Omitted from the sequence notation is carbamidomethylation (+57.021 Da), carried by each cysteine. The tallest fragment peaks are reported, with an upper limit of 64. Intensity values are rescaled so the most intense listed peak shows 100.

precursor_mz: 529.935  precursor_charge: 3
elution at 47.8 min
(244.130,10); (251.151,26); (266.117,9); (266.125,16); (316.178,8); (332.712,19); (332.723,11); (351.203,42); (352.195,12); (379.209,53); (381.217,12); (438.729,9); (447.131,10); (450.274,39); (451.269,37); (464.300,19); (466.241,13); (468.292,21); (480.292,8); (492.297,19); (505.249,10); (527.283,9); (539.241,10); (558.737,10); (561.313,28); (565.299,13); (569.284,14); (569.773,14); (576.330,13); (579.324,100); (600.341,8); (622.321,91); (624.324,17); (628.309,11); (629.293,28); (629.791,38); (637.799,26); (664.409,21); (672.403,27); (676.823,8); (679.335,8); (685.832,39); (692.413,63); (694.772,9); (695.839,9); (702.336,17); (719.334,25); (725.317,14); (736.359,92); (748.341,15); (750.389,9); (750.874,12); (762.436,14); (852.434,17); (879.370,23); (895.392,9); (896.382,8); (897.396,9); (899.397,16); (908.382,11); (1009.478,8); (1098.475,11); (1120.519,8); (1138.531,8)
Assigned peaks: 351.203 = y3 +FGK | 450.274 = y4 +V | 565.299 = y5 +D | 622.321 = y6 +G | 736.359 = y7 +N | 896.382 = y8 +C | 1009.478 = y9 +I | 505.249 = y9++ | 637.799 = y11++ +HQ | 750.874 = y13++ +LI | 451.269 = b4 | 579.324 = b5 +Q | 692.413 = b6 +I | 852.434 = b7 +C | 1138.531 = b10 +NGD | 569.773 = b10++ | 719.334 = y7-NH3 | 879.370 = y8-NH3 | 629.293 = y11-NH3++ | 685.832 = y12-NH3++ | 561.313 = b5-H2O | 1120.519 = b10-H2O | 251.151 = int IH | 266.125 = int HQ | 379.209 = int IHQ | 447.131 = int CNGD | 492.297 = int LIHQ | 539.241 = int HQIC | 629.791 = y11-NH3++ M+1
Candidate peptides: {"SLIHQICNGDVFGK": "99%"}
Calculated mass: 1586.7875 Da | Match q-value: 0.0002 | Neutral mass: 1586.783 Da | Cleavage: one end was not made by the enzyme

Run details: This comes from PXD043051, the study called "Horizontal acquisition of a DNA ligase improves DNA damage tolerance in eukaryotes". Sample: Adineta vaga. Recorded for this sample: material: whole animal soluble protein extract. Proteolytic enzyme: trypsin. These spectra were measured on timsTOF Pro.